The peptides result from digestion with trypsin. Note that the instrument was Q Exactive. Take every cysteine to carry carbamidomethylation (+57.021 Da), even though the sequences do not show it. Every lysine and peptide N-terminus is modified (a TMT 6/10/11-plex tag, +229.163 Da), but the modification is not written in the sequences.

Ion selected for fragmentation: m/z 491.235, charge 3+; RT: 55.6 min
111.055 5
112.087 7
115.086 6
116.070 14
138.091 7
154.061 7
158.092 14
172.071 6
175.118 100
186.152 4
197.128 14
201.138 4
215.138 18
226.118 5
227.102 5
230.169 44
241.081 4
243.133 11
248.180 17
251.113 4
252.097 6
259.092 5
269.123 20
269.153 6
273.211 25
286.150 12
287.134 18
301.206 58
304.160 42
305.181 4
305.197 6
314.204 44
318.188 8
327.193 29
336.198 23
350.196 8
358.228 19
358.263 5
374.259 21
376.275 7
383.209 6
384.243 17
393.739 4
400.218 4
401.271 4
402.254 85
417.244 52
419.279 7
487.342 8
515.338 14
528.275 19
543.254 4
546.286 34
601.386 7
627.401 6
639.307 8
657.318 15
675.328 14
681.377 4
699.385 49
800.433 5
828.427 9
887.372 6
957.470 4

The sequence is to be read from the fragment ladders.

Precursor: m/z 491.235; charge: 3+; neutral mass: 1470.683 Da.

Stepping through the y ions from the C-terminus, beginning from water plus a proton (19.018):
y1 175.118: +156.100 = R
y2 304.160: +129.042 = E
y3 417.244: +113.084 = L/I
y4 546.286: +129.042 = E
y5 675.328: +129.042 = E
Remainder from the last y ion to MH+: 796.36 = an open gap

The b-ion series, read from the N-terminus, with a start of 1.007 (one proton):
b1 301.206: +300.199 = A with the terminal +229.16
b2 402.254: +101.048 = T
b3 515.338: +113.084 = L/I

The complement of y 675.328 lies 282.03 from b 515.338: an open gap

Putting the steps together: ATL(282.03 Da)EELER. This is not a full sequence. L is written for L/I.

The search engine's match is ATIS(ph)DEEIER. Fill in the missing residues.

- S(ph)D: calculated 282.025, observed 282.03
The whole peptide comes to 1470.681 Da, against 1470.683 measured.

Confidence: near certain
Matched peaks: imm. R-NH3 112.087, y1-NH3 158.092, y1 175.118, int TI-H2O 197.128, int TI 215.138, tag ion 230.169, int EE-H2O 241.081, int EI 243.133, int EE 259.092, a1 273.211, y2-H2O 286.150, y2-NH3 287.134, b1 301.206, y2 304.160, a2 374.259, b2-H2O 384.243, y3-NH3 400.218, b2 402.254, y3 417.244, a3 487.342, b3 515.338, y4-H2O 528.275, y4 546.286, y5-H2O 657.318, y5 675.328, b5-H3PO4 699.385, b6-H3PO4 828.427, b7-H3PO4 957.470